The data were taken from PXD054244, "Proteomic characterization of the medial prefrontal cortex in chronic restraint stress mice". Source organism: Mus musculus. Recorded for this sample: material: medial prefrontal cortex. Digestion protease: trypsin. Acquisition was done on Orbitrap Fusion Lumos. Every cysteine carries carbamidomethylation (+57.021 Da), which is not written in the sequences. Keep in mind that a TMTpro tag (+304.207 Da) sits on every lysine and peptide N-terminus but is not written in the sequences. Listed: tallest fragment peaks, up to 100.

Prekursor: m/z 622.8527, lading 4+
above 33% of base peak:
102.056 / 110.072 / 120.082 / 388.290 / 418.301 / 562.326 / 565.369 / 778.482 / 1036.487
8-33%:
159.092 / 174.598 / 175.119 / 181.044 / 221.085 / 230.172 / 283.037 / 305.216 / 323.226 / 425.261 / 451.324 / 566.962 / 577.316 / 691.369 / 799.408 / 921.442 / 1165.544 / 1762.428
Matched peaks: 175.119: y1 +R; 425.261: y3 +HL; 562.326: y4 +H; 691.369: y5 +E; 921.442: y7 +TE; 1036.487: y8 +D; 1165.544: y9 +E; 799.408: y10^2+ +K; 418.301: b1 +I; 565.369: b2 +F; 778.482: b5 +VGG; 102.056: imm. E; 110.072: imm. H; 120.082: imm. F; 305.216: cleaved tag
Top hit: IFVGGIKEDTEEHHLR - tentative; else LFVGGIKEDTEEHHLR - tentative
Neutral mass: 2487.382 Da